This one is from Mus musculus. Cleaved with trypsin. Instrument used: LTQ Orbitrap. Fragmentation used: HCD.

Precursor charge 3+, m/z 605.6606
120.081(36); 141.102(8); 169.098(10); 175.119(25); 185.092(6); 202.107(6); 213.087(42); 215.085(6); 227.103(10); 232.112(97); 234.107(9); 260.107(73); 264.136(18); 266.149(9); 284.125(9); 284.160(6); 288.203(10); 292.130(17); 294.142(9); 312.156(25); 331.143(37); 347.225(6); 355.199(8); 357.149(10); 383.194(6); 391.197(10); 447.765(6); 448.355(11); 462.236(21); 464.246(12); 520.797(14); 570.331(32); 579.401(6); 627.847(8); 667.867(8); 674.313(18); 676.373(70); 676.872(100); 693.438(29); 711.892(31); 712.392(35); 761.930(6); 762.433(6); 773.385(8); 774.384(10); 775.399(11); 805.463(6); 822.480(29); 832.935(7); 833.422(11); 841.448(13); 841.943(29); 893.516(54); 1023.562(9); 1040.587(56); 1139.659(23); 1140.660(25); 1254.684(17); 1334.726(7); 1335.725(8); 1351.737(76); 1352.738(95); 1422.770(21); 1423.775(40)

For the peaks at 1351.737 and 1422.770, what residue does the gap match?
That is a gap of 71.033, so it matches alanine (A) (residue mass 71.037).

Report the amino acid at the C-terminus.
Arginine, symbol R.

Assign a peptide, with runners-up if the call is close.
1. [Dimethyl:2H(4)]-TC[Carbamidomethyl]VAPDVFAENMK[Dimethyl:2H(4)]LR (very likely)

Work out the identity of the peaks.
676.872 [y11 2+ M+1], 232.112 [int. C[Carbamidomethyl]V-CO], 1352.738 [y11 M+1], 1351.737 [y11], 260.107 [int. C[Carbamidomethyl]V], 676.373 [y11 2+], 1040.587 [y8], 893.516 [y7], 213.087 [int. PD], 331.143 [int. C[Carbamidomethyl]VA], 120.081 [Imm-F], 712.392 [y12 2+ M+1], 570.331 [y9 2+], 711.892 [y12 2+], 822.480 [y6], 693.438 [y5], 1140.660 [y9 M+1], 175.119 [y1], 312.156 [int. PDV], 1139.659 [y9], 1422.770 [y12], 1254.684 [y10], 520.797 [y8 2+], 841.448 [y14 2+], 464.246 [b4], 448.355 [y3], 775.399 [b7], 169.098 [int. AP], 288.203 [y2], 284.125 [int. APD], 1023.562 [y8-NH3], 294.142 [b2], 266.149 [a2], 627.847 [y10 2+], 1335.725 [y11-NH3 M+1], 667.867 [y11-NH3 2+], 141.102 [int. AP-CO], 832.935 [y14-NH3 2+], 1334.726 [y11-NH3], 185.092 [int. PD-CO], 347.225 [y5 2+], 383.194 [int. VAPD], 805.463 [y6-NH3], 579.401 [y4]

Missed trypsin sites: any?
Count: 0.

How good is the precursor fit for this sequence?
The error is -3.9 ppm, given a calculated m/z of 605.6630.

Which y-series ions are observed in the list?
y1, y2, y3, y4, y5, y6, y7, y8, y9, y10, y11, y12 and y14.